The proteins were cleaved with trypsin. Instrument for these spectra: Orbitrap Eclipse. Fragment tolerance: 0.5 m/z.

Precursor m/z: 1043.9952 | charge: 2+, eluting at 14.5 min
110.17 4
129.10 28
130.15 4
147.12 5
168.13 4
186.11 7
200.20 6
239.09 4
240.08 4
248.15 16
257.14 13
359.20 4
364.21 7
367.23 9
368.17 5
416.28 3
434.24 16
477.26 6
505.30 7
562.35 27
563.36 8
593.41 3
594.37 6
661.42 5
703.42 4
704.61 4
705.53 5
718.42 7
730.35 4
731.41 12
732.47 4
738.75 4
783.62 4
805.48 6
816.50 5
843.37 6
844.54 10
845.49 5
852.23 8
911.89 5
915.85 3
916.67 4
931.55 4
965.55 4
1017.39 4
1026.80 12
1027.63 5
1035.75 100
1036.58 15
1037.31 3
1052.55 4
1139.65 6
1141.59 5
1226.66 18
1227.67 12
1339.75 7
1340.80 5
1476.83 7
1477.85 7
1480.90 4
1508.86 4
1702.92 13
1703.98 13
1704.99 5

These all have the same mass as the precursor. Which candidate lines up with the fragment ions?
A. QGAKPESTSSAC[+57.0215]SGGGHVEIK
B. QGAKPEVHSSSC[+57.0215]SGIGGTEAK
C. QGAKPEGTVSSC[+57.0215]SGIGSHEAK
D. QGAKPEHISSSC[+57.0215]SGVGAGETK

(D)
Compare the matched b and y ions: 10 for A, 11 for B, 9 for C and 21 for D.

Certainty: high
Assignments:
mz,ion
110.17,imm H
129.10,y1-H2O
147.12,y1
168.13,b2-H2O
186.11,b2
239.09,b3-H2O
248.15,y2
257.14,b3
359.20,y3-H2O
367.23,b4-H2O
416.28,y4-H2O
434.24,y4
505.30,y5
562.35,y6
563.36,y6 13C
593.41,b6-H2O
594.37,b6-NH3
661.42,y7
718.42,y8
731.41,b7-NH3
732.47,b7-NH3 13C
805.48,y9
844.54,b8-NH3
845.49,b8-NH3 13C
931.55,b9-NH3
965.55,y10
1052.55,y11
1139.65,y12
1226.66,y13
1227.67,y13 13C
1339.75,y14
1340.80,y14 13C
1476.83,y15
1477.85,y15 13C
1508.86,b15-NH3
1702.92,y17
1703.98,y17 13C